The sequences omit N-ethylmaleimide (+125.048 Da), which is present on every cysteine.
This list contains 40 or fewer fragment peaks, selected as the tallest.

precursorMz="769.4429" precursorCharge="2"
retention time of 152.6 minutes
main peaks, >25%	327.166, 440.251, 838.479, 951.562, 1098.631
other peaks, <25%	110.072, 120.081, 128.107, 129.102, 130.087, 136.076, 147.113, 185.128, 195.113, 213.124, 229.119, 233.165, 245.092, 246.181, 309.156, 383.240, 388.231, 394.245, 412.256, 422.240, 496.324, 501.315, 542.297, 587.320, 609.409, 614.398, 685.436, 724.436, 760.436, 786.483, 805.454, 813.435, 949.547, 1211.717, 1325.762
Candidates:
- [Acetyl]-LGNLFLNDLLHVK - strong
Modified residues: acetylation on the N-terminus
Chemical formula: C72H116N18O19
Calculated monoisotopic mass: 1536.8664 Da
Precursor error: +3.1 ppm
Bond coverage: 11 of 12
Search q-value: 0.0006
Precursor neutral mass: 1536.871 Da
Assigned peaks:
y1: 147.113
y2: 246.181
y3: 383.240
y4: 496.324
y5: 609.409
y6: 724.436
y7: 838.479
y8: 951.562
y9: 1098.631
y10: 1211.717
y11: 1325.762
b2: 213.124
b3: 327.166
b4: 440.251
b5: 587.320
y1-H2O: 129.102
y1-NH3: 130.087
b2-H2O: 195.113
b3-H2O: 309.156
b4-H2O: 422.240
a1: 128.107
a2: 185.128
a4: 412.256
parent-H2O++: 760.436
internal-DL: 229.119
immonium H: 110.072
immonium F: 120.081

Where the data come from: The sample was sourced from Drosophila melanogaster. The study asks how the E3 ubiquitin ligase Hakai contributes to the m6A mRNA methyltransferase complex in Drosophila S2R+ cells. Proteome analyses compared Hakai-depleted cells with lacZ dsRNA control cells using SILAC forward and reverse label swaps, and label-free proteomes were acquired for control knockdowns. Recorded for this sample: strain: S2R+; material: cells; silac mix: Hakai knockdown (heavy) vs lacZ control knockdown (light), forward. Proteins were proteolysed with trypsin. Acquisition: HCD on Q Exactive Plus.